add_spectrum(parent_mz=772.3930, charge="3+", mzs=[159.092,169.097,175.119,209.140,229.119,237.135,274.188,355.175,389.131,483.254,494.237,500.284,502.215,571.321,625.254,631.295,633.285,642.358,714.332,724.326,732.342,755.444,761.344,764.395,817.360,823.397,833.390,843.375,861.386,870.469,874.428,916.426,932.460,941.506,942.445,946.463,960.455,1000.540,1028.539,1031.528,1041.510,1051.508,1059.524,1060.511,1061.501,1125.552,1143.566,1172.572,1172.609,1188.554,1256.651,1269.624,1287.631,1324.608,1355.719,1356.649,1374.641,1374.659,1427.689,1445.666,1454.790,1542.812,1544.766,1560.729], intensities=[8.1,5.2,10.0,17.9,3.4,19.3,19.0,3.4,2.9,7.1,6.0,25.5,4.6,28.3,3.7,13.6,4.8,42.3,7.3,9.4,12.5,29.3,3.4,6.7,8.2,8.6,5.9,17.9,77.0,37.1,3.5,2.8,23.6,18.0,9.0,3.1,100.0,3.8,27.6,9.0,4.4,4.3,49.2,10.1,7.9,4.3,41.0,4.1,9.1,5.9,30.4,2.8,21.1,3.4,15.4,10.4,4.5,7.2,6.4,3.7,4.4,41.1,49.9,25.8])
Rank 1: HVAADHTEVVLDSADLAAPEVR [confident]
Calculated mass: 2314.1553 Da | Share of listed intensity explained: 79% | Bonds covered: 17 of 21 | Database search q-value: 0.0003 | Species: Streptomyces rimosus
Fragment matches: b9 at 960.455 | b8 at 861.386 | b10 at 1059.524 | y6 at 642.358 | y11 at 1143.566 | y8 at 870.469 | y12 at 1256.651 | y7 at 755.444 | y5 at 571.321 | y10 at 1028.539 | b15 at 1560.729 | y4 at 500.284 | a9 at 932.460 | b12 at 1287.631 | b2 at 237.135 | y2 at 274.188 | y9 at 941.506 | a2 at 209.140 | b8-H2O at 843.375 | y13 at 1355.719 | b6 at 631.295 | b7 at 732.342 | b13-H2O at 1356.649 | y1 at 175.119 | b11 at 1172.609 | b9-H2O at 942.445 | a10 at 1031.528 | b7-H2O at 714.332 | b13 at 1374.659 | y4-NH3 at 483.254 | b14-H2O at 1427.689 | b5 at 494.237 | a8 at 833.390 | AP internal at 169.097 | b10-H2O at 1041.510 | y14 at 1454.790 | y11-H2O at 1125.552 | EV internal at 229.119 | DSAD internal at 389.131 | b12-H2O at 1269.624

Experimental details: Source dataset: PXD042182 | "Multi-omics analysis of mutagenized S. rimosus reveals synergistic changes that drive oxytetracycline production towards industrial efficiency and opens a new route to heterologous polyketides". Sample origin: Streptomyces rimosus subsp. rimosus. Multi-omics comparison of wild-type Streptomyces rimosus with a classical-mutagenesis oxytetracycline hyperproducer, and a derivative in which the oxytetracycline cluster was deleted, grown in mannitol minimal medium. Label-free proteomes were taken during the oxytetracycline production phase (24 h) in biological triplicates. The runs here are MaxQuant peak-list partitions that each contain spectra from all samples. Sample details: material: cells. Proteins were subjected to digestion with trypsin. The experiment used Q Exactive HF as its mass spectrometer. These are deconvoluted peaks, so an ion of higher charge, the precursor included, can appear at its 1+ m/z.